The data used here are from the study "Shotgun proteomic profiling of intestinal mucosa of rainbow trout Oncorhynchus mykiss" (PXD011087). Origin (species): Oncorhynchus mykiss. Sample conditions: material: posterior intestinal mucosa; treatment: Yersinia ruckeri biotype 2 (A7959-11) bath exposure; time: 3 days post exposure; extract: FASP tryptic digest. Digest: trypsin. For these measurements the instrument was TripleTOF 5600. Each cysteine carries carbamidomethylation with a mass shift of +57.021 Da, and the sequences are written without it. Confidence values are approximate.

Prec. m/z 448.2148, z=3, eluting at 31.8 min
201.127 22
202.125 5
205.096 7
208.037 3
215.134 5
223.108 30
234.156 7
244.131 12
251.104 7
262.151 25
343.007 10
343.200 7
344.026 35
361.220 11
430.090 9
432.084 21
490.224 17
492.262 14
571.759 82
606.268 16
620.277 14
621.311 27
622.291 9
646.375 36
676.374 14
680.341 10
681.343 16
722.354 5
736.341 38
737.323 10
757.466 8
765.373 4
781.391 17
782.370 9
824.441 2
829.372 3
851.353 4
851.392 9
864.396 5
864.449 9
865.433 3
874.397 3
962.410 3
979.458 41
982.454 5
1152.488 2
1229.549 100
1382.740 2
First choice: LSYDKDEMVSR - confident
Mods: none; Chemical formula: C56H91N15O21S; Theoretical neutral mass: 1341.6235 Da; Mass error: -0.7 ppm; Bond coverage: 8 of 10; Neutral mass: 1341.623 Da
Identified fragments: 201.13: b2+ | 223.11: SY-CO internal | 244.13: DK internal | 251.10: SY internal | 262.15: y2+ | 361.22: y3+ | 490.22: y8++ | 492.26: y4+ | 571.76: y9++ | 606.27: y10-H2O++ | 621.31: y5+ | 736.34: y6+ | 851.39: b7+ | 962.41: y8-NH3+ | 979.46: y8+ | 1229.55: y10+